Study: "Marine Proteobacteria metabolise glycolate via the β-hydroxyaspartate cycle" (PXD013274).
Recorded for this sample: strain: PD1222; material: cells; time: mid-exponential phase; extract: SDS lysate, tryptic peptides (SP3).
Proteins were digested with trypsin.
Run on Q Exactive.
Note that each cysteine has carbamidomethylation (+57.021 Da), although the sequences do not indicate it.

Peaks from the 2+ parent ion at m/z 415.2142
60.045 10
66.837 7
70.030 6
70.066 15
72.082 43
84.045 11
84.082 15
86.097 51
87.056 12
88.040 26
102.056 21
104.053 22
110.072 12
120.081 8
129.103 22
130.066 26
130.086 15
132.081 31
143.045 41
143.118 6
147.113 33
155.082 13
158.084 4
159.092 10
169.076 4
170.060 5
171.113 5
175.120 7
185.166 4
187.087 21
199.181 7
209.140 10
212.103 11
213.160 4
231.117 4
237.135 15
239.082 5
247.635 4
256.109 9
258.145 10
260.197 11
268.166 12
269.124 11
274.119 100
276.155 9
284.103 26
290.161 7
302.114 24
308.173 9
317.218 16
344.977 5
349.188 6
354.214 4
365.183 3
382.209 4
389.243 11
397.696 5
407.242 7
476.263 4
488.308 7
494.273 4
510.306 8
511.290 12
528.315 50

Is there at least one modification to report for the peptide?
Negative.

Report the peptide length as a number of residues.
7 residues long.

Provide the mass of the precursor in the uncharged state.
828.414 Da, obtained as 2 × (m/z − 1.00728).

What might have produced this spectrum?
DWNPGLK
Reliability: 90%

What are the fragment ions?
m/z 274.119: a2
m/z 86.097: imm L/I
m/z 528.315: y5
m/z 147.113: y1
m/z 284.103: b2-H2O
m/z 88.040: a1
m/z 302.114: b2
m/z 129.103: y1-H2O
m/z 317.218: y3
m/z 70.066: imm P
m/z 130.086: y1-NH3
m/z 84.082: imm K-NH3
m/z 155.082: int. PG
m/z 87.056: imm N
m/z 268.166: int. PGL
m/z 511.290: y5-NH3
m/z 260.197: y2
m/z 212.103: int. NP
m/z 269.124: int. NPG
m/z 159.092: imm W
m/z 349.188: y6-NH3++
m/z 143.118: int. GL-CO
m/z 171.113: int. GL
m/z 382.209: int. NPGL
Likely co-fragmented peptide: HVAVSEMVIEK, charge 3, m/z 414.56; its peaks: b2 237.135, y2 276.155, b3 308.173, y3 389.243, b4 407.242, y4 488.308, b5 494.273